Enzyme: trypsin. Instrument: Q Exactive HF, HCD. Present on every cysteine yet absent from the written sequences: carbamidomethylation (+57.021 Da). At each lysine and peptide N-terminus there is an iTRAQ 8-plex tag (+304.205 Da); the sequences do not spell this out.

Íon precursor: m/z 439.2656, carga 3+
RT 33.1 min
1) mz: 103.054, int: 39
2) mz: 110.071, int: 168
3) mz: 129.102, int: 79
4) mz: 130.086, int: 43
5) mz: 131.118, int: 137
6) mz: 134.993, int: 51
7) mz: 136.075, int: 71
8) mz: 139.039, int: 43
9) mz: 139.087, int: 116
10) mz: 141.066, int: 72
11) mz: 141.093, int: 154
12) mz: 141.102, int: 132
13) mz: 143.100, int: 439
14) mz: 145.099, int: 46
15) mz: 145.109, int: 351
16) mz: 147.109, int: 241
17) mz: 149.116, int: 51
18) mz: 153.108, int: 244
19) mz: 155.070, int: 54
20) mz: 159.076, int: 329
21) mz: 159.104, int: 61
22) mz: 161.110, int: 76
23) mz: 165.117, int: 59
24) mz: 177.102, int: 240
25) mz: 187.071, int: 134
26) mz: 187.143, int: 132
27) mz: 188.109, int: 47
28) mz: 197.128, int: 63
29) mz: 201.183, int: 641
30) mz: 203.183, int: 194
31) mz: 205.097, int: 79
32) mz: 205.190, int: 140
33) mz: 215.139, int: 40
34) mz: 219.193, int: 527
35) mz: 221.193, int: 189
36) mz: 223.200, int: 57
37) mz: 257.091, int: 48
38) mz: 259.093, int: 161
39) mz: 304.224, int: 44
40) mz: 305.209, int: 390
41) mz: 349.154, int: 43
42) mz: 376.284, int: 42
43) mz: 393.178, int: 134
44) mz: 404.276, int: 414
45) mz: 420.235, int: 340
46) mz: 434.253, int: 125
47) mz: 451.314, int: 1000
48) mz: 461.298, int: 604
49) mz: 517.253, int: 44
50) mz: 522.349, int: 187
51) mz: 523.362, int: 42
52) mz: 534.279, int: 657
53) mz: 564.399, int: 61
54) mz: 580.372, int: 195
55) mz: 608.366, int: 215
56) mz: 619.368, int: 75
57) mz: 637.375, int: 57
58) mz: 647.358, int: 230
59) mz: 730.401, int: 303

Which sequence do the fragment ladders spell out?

In neutral form, the 3+ precursor at m/z 439.2656 has a mass of 1314.775 Da.

y ladder, starting at 19.018 for water plus a proton, read from the C-terminus:
y1 451.314: +432.296 = K(+304.21)
y2 522.349: +71.035 = A
y3 637.375: +115.026 = D
The whole peptide (MH+) lies 678.41 above the last y ion, matching a stretch of undetermined residues

The b-ion series, read from the N-terminus, with a start of 1.007 (one proton):
b1 404.276: +403.269 = V with the terminal +304.21
b2 461.298: +57.022 = G
b3 608.366: +147.068 = F

Joining the ladders at b 608.366 and y 637.375: 71.05 = A

Sequence matched: VGFADAK (theoretical mass 1314.776 Da).

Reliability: 0.99
Fragment annotation: 305.209: whole tag; 376.284: a(1); 404.276: b(1); 451.314: y(1); 461.298: b(2); 522.349: y(2); 580.372: a(3); 608.366: b(3); 619.368: y(3)-H2O; 637.375: y(3)